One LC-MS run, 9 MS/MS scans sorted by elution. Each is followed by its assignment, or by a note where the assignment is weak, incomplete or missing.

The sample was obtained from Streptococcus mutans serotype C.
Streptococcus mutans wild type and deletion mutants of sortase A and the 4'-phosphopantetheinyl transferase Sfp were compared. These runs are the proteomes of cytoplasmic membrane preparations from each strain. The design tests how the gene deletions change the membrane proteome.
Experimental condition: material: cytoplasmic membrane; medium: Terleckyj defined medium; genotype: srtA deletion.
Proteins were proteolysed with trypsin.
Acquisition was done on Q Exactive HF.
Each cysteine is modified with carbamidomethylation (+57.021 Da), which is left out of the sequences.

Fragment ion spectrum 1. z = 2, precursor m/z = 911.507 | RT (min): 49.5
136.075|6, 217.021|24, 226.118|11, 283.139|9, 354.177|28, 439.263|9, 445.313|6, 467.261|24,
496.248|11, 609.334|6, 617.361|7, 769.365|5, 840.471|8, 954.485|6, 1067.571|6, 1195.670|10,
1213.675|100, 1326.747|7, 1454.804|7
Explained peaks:
y4: 445.313
y6: 617.361
y12: 1213.675
y13: 1326.747
y15: 1454.804
y17^2: 840.471
b6: 496.248
b7: 609.334
y12-H2O: 1195.670
int(PQ): 226.118
int(PQG): 283.139
int(APQG): 354.177
int(PQGAI): 467.261
Sequence: AAPQGAIPEGTVIGDGKLK
Match probability: 90%
Also possible: none close
From protein: PTS system mannose-specific EIIAB component (IGS65_009095, A0AAX1K2V9)
Neutral mass: 1820.999 Da

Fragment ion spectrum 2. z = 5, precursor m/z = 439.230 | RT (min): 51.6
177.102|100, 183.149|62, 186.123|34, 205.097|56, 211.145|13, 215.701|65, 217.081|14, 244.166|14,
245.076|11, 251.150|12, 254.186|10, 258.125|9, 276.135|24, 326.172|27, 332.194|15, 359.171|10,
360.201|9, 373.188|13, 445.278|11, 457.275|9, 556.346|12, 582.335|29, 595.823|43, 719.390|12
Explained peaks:
y3: 332.194
y4: 445.278
y5: 582.335
y6: 719.390
y6^2: 360.201
y10^2: 595.823
b2: 205.097
b3: 276.135
b4: 373.188
b3-H2O: 258.125
a2: 177.102
int(PI-CO): 183.149
int(GK): 186.123
int(PI): 211.145
int(ES): 217.081
int(DE): 245.076
int(LH): 251.150
int(PID): 326.172
int(PFN): 359.171
Sequence: GFAPIDESGKPFNLHHIGQK
Match probability: 90%
Also possible: none close
From protein: LHH domain-containing protein (SMU_684, Q8DV32)
Neutral mass: 2191.114 Da

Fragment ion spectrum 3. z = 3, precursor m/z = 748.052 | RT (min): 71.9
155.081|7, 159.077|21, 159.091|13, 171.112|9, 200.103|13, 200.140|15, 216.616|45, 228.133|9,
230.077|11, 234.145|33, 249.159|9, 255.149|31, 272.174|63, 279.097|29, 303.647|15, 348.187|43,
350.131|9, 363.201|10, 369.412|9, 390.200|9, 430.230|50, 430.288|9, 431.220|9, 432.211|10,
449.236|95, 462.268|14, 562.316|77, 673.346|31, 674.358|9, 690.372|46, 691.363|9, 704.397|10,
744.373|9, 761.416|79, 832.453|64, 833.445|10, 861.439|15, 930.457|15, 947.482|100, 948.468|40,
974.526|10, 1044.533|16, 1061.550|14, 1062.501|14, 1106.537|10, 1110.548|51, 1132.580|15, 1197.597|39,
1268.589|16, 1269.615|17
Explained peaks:
y2: 234.145
y3: 348.187
y4: 449.236
y5: 562.316
y6: 690.372
y7: 761.416
y8: 832.453
y9: 947.482
y10: 1110.548
y12: 1268.589
y13^2: 691.363
b2: 200.140
b3: 363.201
b4: 462.268
b8: 861.439
b8^2: 431.220
b9: 974.526
b10: 1061.550
b11: 1132.580
y4-NH3: 432.211
y6-NH3: 673.346
y9-NH3: 930.457
b10-NH3: 1044.533
a8: 833.445
int(SA): 159.077
int(LG): 171.112
int(AQ): 200.103
int(ND): 230.077
int(YD): 279.097
int(AYD): 350.131
Sequence: AKYVNDLGLSAYDAAQLTNSK
Match probability: 99%
Also possible: none close
From protein: Aspartyl/glutamyl-tRNA(Asn/Gln) amidotransferase subunit B (gatB, A0AAX1K3D7)
Neutral mass: 2241.134 Da

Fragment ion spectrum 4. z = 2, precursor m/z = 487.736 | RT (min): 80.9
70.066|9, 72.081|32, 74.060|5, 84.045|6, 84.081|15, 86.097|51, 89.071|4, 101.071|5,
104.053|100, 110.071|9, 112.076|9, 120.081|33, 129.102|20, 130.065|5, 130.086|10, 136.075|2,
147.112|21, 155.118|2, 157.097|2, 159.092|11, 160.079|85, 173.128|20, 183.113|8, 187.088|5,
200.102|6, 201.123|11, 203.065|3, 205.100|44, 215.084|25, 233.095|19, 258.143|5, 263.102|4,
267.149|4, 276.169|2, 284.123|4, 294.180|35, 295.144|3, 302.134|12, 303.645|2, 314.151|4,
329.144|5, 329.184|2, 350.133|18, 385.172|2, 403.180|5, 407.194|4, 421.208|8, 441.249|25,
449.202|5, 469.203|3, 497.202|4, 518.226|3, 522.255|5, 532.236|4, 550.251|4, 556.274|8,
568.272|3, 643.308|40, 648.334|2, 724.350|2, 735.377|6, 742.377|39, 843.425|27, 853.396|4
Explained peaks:
y1: 147.112
y2: 294.180
y3: 441.249
y4: 556.274
y5: 643.308
y6: 742.377
y7: 843.425
b2: 233.095
y1-H2O: 129.102
y1-NH3: 130.086
y2-H2O: 276.169
b2-H2O: 215.084
b3-H2O: 314.151
a2: 205.100
int(TV-CO): 173.128
int(TV-H2O): 183.113
int(TV): 201.123
int(SD): 203.065
int(DF): 263.102
int(FF-CO): 267.149
int(VSD-H2O): 284.123
int(FF): 295.144
int(VSD): 302.134
int(SDF): 350.133
int(TVSD): 403.180
int(VSDF): 449.202
int(SDFF): 497.202
imm(V): 72.081
imm(T): 74.060
imm(K-NH3): 84.081
imm(M): 104.053
imm(F): 120.081
Sequence: MTVSDFFK
Match probability: 99%
Also possible: none close
From protein: Lipoprotein (IGS65_006560, A0AAX1K0W3)
Neutral mass: 973.457 Da

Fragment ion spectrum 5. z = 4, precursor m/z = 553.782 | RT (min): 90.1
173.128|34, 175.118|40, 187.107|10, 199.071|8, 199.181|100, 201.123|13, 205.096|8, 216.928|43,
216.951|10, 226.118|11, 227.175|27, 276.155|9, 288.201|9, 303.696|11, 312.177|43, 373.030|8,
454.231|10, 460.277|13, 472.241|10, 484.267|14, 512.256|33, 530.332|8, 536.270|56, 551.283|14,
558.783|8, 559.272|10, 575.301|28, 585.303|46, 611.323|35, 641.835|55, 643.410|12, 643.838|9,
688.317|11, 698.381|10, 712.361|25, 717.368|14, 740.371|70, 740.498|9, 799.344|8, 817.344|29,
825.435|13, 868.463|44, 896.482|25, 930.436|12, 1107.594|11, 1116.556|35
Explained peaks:
y1: 175.118
y2: 312.177
y4: 512.256
y5: 611.323
y6: 740.371
y7: 868.463
y8^2: 484.267
y10^2: 585.303
y11^2: 641.835
y12^2: 698.381
b4: 472.241
b5: 559.272
b6: 688.317
b7: 817.344
b8: 930.436
b2-H2O: 226.118
b4-H2O: 454.231
b7-H2O: 799.344
int(LS-CO): 173.128
int(LS): 201.123
Sequence: DKDLSEELLSDVKEVAEHR
Match probability: 99%
Also possible: none close
From protein: Anthranilate synthase component 1 (trpE, A0AAX1K1B5)
Neutral mass: 2211.099 Da
Likely interfering peptide: LIFGIGYALHDAIEK/3 at m/z 553.97, with b2 227.175, y2 276.155, y4 460.277, y5 575.301, y6 712.361, y8 896.482

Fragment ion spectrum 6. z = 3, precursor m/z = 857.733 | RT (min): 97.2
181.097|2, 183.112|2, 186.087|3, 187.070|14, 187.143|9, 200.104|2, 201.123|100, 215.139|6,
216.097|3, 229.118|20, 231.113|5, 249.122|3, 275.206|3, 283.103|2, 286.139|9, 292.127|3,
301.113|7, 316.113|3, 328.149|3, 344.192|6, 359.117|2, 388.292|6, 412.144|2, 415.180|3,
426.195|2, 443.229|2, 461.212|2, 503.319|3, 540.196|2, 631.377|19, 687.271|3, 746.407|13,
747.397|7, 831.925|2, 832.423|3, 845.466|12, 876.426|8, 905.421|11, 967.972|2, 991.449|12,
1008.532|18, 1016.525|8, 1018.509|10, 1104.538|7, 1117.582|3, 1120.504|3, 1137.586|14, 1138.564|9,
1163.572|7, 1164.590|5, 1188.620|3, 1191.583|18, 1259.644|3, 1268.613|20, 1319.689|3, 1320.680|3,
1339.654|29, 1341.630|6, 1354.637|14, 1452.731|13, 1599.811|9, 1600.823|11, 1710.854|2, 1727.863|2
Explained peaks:
y2: 275.206
y3: 388.292
y4: 503.319
y6: 631.377
y7: 746.407
y8: 845.466
y9: 1008.532
y10: 1137.586
y11: 1268.613
y12: 1339.654
y13: 1452.731
y14: 1599.811
y15: 1727.863
b2: 229.118
b3: 286.139
b4: 415.180
y15-NH3: 1710.854
a2: 201.123
int(GQ): 186.087
int(GE): 187.070
int(DGQ): 301.113
int(GEE): 316.113
int(DGAD): 359.117
int(GQQF): 461.212
y14 isotope: 1600.823
Sequence: DIGEEDGQQFLAMEYVDGADLKK
Match probability: 99%
Also possible: none close
From protein: Serine/threonine-protein kinase StkP (pknB, A0AAX1K050)
Neutral mass: 2570.177 Da

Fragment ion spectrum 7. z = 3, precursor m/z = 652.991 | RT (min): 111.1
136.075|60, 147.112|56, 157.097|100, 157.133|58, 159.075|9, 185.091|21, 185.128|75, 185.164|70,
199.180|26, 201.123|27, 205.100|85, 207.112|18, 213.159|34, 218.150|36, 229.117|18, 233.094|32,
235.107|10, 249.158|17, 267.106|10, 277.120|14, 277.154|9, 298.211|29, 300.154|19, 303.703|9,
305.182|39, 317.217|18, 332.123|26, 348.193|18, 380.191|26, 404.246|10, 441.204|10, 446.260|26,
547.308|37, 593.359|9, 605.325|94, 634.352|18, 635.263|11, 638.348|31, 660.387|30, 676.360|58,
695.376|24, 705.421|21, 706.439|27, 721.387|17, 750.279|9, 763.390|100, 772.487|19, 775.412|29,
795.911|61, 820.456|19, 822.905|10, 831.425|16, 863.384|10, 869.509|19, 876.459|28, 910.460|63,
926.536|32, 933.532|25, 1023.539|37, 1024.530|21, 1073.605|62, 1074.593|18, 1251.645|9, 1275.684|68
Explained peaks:
y1: 147.112
y2: 218.150
y3: 305.182
y4: 404.246
y7: 605.325
y8: 676.360
y9: 763.390
y10: 910.460
y11: 1023.539
b6: 635.263
b7: 750.279
b8: 863.384
y2-NH3: 201.123
y17-NH3^2: 795.911
b3-H2O: 332.123
int(IAL): 298.211
int(DIA): 300.154
int(LFS): 348.193
Sequence: DSFEGVDIALFSAGGSVSAK
Match probability: 99%
Also possible: none close
From protein: Aspartate-semialdehyde dehydrogenase (asd, P10539)
Neutral mass: 1955.951 Da
Likely interfering peptide: VLIEHLNLFTDLTEVAK/3 at m/z 652.37, with b2 213.159, y3 317.217, y4 446.260, y5 547.308, y6 660.387, y7 775.412, y8 876.459

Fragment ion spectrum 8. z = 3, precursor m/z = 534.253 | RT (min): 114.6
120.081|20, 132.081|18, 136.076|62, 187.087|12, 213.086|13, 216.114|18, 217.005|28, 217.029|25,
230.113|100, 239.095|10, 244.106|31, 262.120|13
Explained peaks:
y2: 230.113
b2: 244.106
y2-NH3: 213.086
a2: 216.114
int(FN): 262.120
imm(F): 120.081
imm(Y): 136.076
Sequence: GWFNPGSVSYIYPN
Match probability: 60%
Also possible: something else [40%]
Neutral mass: 1599.737 Da

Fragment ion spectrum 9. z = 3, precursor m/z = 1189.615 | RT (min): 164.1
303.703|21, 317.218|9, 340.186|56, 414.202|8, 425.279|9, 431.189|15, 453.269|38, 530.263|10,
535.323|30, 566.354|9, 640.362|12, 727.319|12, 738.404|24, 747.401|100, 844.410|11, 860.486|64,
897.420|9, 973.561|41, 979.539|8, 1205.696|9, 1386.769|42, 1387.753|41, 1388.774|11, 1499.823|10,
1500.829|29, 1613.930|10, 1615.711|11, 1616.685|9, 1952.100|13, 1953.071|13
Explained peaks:
y3: 317.218
y5: 535.323
y7: 747.401
y8: 860.486
y9: 973.561
y13: 1386.769
y14: 1499.823
y18: 1952.100
b8: 844.410
b7-H2O: 727.319
b9-H2O: 897.420
int(IPE): 340.186
int(PDAF): 431.189
int(IPEI): 453.269
int(PDAFV): 530.263
int(PEIII): 566.354
Sequence: TENIESAVAEENASGIPEIIIGDLQILPDAFVAK
Match probability: 90%
Also possible: none close
From protein: Transcriptional regulatory protein WalR (covR, Q93MY4)
Neutral mass: 3565.823 Da